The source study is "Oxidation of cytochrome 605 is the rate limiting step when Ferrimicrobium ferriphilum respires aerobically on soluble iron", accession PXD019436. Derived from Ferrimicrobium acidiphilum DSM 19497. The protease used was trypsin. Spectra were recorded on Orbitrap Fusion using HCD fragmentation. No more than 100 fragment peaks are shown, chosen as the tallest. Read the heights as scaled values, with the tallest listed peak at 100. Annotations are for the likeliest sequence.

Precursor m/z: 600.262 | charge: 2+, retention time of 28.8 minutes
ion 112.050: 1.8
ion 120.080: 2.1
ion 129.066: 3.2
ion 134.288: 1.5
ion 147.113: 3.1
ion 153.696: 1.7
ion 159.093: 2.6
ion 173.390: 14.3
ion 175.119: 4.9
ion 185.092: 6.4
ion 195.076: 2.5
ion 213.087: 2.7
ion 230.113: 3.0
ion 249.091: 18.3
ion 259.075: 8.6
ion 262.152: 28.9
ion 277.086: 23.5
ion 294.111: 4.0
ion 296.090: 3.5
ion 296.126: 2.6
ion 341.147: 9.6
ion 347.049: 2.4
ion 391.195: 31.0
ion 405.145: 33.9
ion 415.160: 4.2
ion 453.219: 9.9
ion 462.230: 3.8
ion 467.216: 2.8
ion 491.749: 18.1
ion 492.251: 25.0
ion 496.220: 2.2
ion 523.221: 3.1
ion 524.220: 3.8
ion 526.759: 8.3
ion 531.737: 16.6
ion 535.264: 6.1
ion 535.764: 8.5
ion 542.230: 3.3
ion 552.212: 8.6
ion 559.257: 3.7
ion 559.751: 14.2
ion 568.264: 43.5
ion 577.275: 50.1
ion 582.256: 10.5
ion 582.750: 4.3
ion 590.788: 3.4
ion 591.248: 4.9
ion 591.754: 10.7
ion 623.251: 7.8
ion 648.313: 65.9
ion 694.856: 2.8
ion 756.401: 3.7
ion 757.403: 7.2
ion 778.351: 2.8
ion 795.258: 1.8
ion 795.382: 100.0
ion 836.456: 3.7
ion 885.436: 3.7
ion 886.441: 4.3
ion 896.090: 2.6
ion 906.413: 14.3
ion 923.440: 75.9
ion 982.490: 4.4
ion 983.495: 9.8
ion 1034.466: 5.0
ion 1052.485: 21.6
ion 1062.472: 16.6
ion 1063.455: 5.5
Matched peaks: y1 +R = 175.12, y2 +S = 262.15, y3 +E = 391.20, y4 +W = 577.28, y5 +A = 648.31, y6 +F = 795.38, y7 +Q = 923.44, y8 +E = 1052.49, b2 +M[Oxidation]E = 277.09, b3 +Q = 405.15, b4 +F = 552.21, b5 +A = 623.25, y6-NH3 = 778.35, y7-NH3 = 906.41, y7-H2O^2 = 453.22, y8-H2O = 1034.47, b2-CH4SO = 213.09, b2-H2O = 259.08, b3-CH4SO = 341.15, b5-CH4SO = 559.26, a2 = 249.09, a4 = 524.22, p-CH4SO^2 = 568.26, p-NH3^2 = 591.75, F immonium = 120.08, W immonium = 159.09
Call: M[Oxidation]EQFAWESR
Confidence: 0.99
Lower-ranked matches: none close
Molecular formula: C52H74N14O17S; Explained intensity: 70%; Bonds covered: 8 of 8; Source protein: 1,4-dihydroxy-2-naphthoyl-CoA synthase (menB1, A0A0D8FU93); Order taken from the database: none